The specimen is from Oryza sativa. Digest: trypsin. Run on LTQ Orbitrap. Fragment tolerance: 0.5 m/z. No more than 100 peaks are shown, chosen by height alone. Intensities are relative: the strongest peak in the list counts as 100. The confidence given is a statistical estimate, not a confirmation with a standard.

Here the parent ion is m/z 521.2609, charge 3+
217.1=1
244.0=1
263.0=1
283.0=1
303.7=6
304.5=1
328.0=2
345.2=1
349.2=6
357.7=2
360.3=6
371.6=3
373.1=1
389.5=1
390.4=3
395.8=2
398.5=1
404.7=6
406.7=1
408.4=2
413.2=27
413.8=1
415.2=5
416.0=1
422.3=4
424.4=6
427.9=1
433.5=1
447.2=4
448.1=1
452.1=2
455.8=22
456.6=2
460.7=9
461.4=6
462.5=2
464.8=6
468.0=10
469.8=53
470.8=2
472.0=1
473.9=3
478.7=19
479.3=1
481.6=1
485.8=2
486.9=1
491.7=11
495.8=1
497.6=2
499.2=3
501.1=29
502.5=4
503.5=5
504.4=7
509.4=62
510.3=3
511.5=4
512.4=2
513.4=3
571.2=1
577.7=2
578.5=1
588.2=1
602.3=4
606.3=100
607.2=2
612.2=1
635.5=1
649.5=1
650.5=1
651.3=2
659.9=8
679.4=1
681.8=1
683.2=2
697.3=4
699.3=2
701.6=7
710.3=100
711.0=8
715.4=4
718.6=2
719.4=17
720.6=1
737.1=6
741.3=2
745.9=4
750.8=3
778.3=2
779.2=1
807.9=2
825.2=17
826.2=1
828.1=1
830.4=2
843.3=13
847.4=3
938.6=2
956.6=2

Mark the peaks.
mz,ion
606.3,y5
719.4,y6 +I
847.4,y7 +Q
424.4,y7^2
602.3,y10^2 +KLD
659.9,y11^2 +D
710.3,y12^2 +T
745.9,y13^2 +A
715.4,b7
843.3,b8 +Q
422.3,b8^2
478.7,b9^2 +I
501.1,y4-H2O
468.0,y12-H2O^3
491.7,y13-H2O^3
413.2,b8-H2O^2
469.8,b9-H2O^2
607.2,y5 isotope
720.6,y6 isotope

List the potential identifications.
AATDKLDQISENEK [99%]

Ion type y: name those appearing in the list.
y5, y6, y7, y10, y11, y12 and y13.

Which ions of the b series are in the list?
b7, b8 and b9.